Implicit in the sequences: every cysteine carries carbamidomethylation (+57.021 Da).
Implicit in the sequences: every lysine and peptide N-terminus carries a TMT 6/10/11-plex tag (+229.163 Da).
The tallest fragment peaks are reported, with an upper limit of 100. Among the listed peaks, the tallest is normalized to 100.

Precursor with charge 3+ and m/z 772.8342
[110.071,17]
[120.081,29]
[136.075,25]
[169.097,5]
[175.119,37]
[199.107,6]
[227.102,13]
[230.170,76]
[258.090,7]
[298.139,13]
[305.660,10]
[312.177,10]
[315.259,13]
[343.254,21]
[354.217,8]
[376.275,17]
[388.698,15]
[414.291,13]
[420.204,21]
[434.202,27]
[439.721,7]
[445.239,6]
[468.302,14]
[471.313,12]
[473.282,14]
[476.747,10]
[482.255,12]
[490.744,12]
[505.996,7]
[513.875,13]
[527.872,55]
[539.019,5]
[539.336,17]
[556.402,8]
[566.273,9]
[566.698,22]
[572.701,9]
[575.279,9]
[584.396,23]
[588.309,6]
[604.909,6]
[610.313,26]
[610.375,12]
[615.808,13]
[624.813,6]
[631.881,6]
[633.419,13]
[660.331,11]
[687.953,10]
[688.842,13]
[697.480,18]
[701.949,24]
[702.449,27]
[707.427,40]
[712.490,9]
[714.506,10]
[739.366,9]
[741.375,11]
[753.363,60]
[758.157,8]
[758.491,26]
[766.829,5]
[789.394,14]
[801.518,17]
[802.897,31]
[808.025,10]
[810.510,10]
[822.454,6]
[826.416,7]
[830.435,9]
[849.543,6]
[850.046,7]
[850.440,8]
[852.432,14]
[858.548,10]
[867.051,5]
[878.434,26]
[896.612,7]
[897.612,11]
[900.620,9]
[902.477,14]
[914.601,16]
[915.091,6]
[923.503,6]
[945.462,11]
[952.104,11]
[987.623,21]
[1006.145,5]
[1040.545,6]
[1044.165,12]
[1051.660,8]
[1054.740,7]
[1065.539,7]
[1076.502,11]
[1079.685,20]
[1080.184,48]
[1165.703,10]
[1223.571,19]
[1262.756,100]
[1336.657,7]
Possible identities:
1. LAGLLKPGGHLVTLVTLR (99%)
Chemical formula: C102[13C]8H192N26[15N]2O25
Theoretical neutral mass: 2315.4823 Da
Precursor error: -0.6 ppm
Share of listed intensity explained: 41%
Organism: Mus musculus
Stretches of unproven order: V15-L17
Fragment ions: 110.071 [Imm-H] | 175.119 [y1] | 230.170 [tag ion] | 315.259 [a1] | 343.254 [b1] | 414.291 [b2] | 471.313 [b3] | 527.872 [b6^2+] | 556.402 [a4] | 584.396 [b4] | 604.909 [b8^2+] | 631.881 [y12^2+] | 633.419 [b9^2+] | 697.480 [b5] | 701.949 [b10^2+] | 702.449 [y6] | 758.491 [b11^2+] | 766.829 [p-18^3+] | 801.518 [y7] | 808.025 [b12^2+] | 810.510 [y13^2+] | 849.543 [b13-18^2+] | 850.046 [b13-18^2+ isotope] | 858.548 [b13^2+] | 867.051 [y14^2+] | 914.601 [y8] | 915.091 [b14^2+] | 952.104 [y16^2+] | 987.623 [y17^2+] | 1006.145 [b16-18^2+] | 1051.660 [y9] | 1054.740 [b6] | 1165.703 [y11] | 1262.756 [y12]

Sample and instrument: Taxon: Mus musculus. Experimental condition: strain: C57BL/6N; sex: male and female mixed in TMT set. The enzyme used for digestion was trypsin. Measured on Orbitrap Exploris 240 (HCD).